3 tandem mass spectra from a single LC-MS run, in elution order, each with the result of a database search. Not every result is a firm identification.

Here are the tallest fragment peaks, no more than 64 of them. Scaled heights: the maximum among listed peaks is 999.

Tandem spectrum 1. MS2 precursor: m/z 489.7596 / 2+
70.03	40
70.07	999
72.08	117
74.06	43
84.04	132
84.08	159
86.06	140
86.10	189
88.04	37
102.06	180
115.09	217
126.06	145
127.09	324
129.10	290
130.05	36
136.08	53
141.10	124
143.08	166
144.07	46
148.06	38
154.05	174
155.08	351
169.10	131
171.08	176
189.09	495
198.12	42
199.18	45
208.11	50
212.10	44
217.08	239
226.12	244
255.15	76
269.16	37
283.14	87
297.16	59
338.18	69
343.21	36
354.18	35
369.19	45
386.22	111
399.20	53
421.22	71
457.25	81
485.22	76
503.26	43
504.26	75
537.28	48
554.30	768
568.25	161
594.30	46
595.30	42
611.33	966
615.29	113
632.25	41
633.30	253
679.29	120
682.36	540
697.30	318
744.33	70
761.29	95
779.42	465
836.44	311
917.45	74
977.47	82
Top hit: AAGPAGPAGPRG
Match confidence: 99%
Explained intensity: 57%
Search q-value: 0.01
Measured neutral mass: 977.505 Da
Order not shown by the fragments: G9-G12
Ions assigned: P immonium at 70.07, a2 at 115.09, GP-CO internal at 127.09, PA-CO internal at 141.10, b2 at 143.08, GP internal at 155.08, PA internal at 169.10, AGP internal at 226.12, a4 at 269.16, GPAG internal at 283.14, b4 at 297.16, y4-NH3 at 369.19, y4 at 386.22, y5 at 457.25, b7-H2O at 504.26, y6-NH3 at 537.28, y6 at 554.30, y7-NH3 at 594.30, y7 at 611.33, y8 at 682.36, y9 at 779.42, y10 at 836.44

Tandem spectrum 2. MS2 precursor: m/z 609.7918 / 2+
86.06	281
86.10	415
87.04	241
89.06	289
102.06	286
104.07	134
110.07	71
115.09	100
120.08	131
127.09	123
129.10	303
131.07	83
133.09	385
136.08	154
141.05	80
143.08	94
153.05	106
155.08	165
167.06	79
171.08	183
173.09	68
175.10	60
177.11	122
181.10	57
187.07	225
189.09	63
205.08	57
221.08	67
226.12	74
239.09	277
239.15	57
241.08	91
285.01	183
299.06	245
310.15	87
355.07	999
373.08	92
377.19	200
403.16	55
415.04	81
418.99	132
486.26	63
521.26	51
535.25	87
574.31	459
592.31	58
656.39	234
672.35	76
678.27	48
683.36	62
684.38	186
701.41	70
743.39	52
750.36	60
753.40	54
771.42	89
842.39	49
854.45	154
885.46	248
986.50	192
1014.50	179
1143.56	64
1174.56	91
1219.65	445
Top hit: YGRPPISNEEG
Match confidence: 95%
Explained intensity: 26%
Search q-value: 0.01
Measured neutral mass: 1217.569 Da
Order not shown by the fragments: Y1-R3, P4-I6
Ions assigned: L/I immonium at 86.10, E immonium at 102.06, Y immonium at 136.08, y2-H2O at 187.07, y2 at 205.08, b3 at 377.19, a6 at 656.39, b6 at 684.38, b7-H2O at 753.40, b7 at 771.42, y8 at 842.39, b8 at 885.46, a9 at 986.50, b9 at 1014.50, b10 at 1143.56

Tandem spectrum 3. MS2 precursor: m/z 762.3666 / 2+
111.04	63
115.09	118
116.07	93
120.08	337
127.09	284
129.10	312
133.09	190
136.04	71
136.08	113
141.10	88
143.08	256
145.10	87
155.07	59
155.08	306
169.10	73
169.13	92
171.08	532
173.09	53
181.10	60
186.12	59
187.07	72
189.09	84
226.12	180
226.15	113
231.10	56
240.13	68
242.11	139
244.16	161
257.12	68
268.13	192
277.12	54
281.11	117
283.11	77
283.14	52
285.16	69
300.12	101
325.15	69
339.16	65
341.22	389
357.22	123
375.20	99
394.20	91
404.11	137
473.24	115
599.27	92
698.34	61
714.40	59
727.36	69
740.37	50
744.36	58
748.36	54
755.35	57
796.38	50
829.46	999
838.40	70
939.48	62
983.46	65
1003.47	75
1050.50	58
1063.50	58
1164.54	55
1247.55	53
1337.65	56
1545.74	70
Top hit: no confident match
Measured neutral mass: 1522.719 Da

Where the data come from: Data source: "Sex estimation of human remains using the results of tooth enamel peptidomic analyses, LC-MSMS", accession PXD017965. organism=Homo sapiens. Sample details: material: tooth enamel (archaeological remains). Undigested sample; no protease applied. Tandem mass spectra were obtained on Q Exactive.